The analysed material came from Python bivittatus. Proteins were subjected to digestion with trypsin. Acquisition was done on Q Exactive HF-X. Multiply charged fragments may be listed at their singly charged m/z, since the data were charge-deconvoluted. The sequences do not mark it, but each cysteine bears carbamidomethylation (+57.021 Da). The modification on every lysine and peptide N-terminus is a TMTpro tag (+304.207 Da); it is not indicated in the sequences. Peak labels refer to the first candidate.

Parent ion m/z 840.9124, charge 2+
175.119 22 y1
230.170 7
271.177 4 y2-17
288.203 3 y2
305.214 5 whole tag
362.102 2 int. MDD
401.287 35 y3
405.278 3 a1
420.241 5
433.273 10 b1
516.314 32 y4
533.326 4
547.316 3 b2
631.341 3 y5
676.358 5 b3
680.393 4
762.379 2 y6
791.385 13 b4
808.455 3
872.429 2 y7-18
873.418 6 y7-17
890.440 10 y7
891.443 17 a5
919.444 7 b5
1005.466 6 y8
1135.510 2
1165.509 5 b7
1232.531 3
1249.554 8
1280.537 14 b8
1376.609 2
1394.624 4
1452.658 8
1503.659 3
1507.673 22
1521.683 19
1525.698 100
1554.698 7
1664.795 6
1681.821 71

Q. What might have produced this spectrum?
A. {"QNEDQMDDLIR": "confident"}

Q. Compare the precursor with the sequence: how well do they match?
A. The deviation from the calculated m/z of 840.9127 is -0.4 ppm.

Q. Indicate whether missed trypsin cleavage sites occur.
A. None.

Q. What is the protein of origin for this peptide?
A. 2-hydroxyacyl-CoA lyase 2 (ILVBL, A0A9F5IW01), residues 589 to 599.

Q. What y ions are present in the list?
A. y1, y2, y3, y4, y5, y6, y7 and y8.